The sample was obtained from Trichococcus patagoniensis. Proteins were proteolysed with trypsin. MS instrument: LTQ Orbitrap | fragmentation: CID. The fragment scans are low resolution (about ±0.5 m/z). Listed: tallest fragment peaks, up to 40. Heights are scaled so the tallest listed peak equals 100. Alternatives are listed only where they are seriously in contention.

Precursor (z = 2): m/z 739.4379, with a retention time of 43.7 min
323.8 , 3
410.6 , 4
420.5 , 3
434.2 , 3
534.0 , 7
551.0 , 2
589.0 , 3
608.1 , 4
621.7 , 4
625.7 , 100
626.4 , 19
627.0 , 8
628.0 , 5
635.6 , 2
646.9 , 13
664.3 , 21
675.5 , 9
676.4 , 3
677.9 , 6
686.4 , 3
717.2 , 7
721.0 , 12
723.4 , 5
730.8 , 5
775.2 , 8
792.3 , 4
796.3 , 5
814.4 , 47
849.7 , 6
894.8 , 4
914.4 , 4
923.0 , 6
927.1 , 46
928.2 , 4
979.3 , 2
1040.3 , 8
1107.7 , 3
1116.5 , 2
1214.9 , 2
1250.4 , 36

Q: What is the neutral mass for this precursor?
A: Result 1476.861 Da; calc: (m/z − 1.00728) × 2.

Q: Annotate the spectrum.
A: 717.2: y6 | 814.4: y7 | 927.1: y8 | 1040.3: y9 | 1250.4: y11 | 625.7: y11++ | 551.0: b5 | 664.3: b6 | 979.3: b9 | 796.3: y7-H2O | 534.0: b5-NH3 | 928.2: y8 isotope

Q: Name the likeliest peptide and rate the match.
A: NLPLILPFAQSHK
P(correct): 0.99
Could also be: n/a

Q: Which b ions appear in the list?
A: b5, b6 and b9.

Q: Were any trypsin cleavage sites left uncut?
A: No missed cleavages.

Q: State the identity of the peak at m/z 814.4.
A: m/z 814.4 = y7; the last 7 residues (PFAQSHK), charge 1+.

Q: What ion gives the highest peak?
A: m/z 625.7 is labelled y11++, which refers to the last 11 residues (PLILPFAQSHK), charge 2+.